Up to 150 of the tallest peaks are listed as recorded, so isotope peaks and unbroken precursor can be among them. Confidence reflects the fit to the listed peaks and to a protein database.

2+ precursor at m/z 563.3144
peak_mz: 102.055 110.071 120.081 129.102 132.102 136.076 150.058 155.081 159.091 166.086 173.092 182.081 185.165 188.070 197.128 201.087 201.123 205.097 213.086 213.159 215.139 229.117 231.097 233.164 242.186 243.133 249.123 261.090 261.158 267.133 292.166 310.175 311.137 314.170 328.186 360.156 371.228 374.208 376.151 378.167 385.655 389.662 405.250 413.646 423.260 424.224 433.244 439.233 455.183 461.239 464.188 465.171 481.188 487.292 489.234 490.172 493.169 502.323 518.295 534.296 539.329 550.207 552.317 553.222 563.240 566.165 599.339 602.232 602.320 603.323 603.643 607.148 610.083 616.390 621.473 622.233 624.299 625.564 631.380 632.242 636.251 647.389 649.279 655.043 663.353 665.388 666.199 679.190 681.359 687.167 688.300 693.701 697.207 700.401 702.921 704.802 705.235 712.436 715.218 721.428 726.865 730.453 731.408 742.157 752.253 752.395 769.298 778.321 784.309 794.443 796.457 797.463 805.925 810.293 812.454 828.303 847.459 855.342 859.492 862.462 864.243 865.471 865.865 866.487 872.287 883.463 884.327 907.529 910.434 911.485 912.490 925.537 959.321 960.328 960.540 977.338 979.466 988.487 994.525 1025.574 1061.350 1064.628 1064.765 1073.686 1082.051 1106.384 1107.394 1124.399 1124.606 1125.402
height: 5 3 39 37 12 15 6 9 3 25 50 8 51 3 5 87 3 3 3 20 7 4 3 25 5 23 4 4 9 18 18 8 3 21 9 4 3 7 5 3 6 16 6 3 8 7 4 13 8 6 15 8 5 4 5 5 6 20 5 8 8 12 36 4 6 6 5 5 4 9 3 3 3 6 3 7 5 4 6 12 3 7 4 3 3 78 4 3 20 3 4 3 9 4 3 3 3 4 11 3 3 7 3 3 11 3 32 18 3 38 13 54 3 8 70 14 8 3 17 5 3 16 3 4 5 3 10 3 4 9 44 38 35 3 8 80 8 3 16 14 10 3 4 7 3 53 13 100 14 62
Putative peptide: AELFYKIEI
Confidence: 0.99
Modified residues: none
Molecular formula: C55H84N10O15
Calculated monoisotopic mass: 1124.6118 Da
Matched intensity: 31%
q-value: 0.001
Protein match: Rap guanine nucleotide exchange factor 1 (RAPGEF1, Q13905)
Location: 853-861
Protein's organism: Homo sapiens
Measured neutral mass: 1124.614 Da
Order not fixed by the main ion series: A1-E2
Fragment assignments: b2+ 201.09, y5+ 665.39, y6+ 812.45, a2+ 173.09, F immonium 120.08, y7+ 925.54, y6-H2O+ 794.44, internal LFYK 552.32, y2-H2O+ 243.13, b3+ 314.17, y4+ 502.32, b8+ 994.53, Y immonium 136.08, internal FYK 439.23, y1+ 132.10, internal LFY 424.22, b4+ 461.24, internal YKI 405.25, E immonium 102.06, b5+ 624.30, b7++ 433.24, internal KIE 371.23, y7-H2O+ 907.53, b6+ 752.40
Looks chimeric with: VLDPYLLKY (2+), giving y1+ 182.08, b2+ 213.16, y2+ 310.18, b3+ 328.19, y3+ 423.26, y6+ 796.46, y7+ 911.49

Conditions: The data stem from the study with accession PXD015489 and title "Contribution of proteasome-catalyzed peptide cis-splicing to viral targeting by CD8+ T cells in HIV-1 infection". Sample species: Homo sapiens. The sample: strain: C8166; material: T cell line cells; treatment: uninfected; extract: HLA class I-bound peptides (W6/32 immunoprecipitation). Which protease was used? None; the peptides were measured undigested. Data acquired on Orbitrap Fusion Lumos.